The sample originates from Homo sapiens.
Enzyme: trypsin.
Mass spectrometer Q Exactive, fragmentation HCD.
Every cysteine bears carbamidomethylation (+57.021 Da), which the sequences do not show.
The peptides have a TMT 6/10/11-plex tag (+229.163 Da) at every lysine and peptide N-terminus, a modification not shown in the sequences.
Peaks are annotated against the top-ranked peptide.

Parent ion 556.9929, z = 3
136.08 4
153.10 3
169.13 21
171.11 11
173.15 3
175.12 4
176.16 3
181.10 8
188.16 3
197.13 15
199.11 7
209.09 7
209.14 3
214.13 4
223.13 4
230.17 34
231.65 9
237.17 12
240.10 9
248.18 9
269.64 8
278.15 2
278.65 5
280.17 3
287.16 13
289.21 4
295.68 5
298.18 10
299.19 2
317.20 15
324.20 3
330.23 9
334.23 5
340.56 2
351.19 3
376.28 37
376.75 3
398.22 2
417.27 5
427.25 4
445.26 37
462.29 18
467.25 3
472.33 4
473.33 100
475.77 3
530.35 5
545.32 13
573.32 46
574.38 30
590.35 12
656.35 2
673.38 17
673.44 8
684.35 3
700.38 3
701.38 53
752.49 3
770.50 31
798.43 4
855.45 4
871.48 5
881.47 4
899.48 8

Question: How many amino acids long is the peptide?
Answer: Residue count: 11.

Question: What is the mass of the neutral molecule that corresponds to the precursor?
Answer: 1667.957 Da, where the mass equals 3 times (m/z − 1.00728).

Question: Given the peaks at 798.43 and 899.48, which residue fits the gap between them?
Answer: That is a gap of 101.05, so it matches threonine (T) (residue mass 101.05).

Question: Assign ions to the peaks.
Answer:
376.28 → y1
473.33 → y2
237.17 → y2^2+
574.38 → y3
673.44 → y4
770.50 → y5
317.20 → b1
445.26 → b2
573.32 → b3
701.38 → b4
798.43 → b5
899.48 → b6
752.49 → y5-H2O
376.75 → y5-H2O^2+
427.25 → b2-H2O
684.35 → b4-NH3
881.47 → b6-H2O
289.21 → a1
417.27 → a2
545.32 → a3
673.38 → a4
871.48 → a6
169.13 → PV-CO internal
171.11 → PT-CO internal
181.10 → PT-H2O internal
197.13 → PV internal
199.11 → PT internal
280.17 → TPV-H2O internal
298.18 → TPV internal
230.17 → intact tag

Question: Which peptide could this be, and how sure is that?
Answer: SQQQPTPVTPK (confident)

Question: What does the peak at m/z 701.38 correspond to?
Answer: Assignment for m/z 701.38: b4, i.e. the first 4 residues (SQQQ), charge 1+.

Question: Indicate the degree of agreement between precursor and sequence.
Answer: The theoretical value, m/z 556.9943, yields a relative error of -2.6 ppm.

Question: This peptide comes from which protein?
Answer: Histone acetyltransferase KAT7 (KAT7, O95251), residues 80 to 90.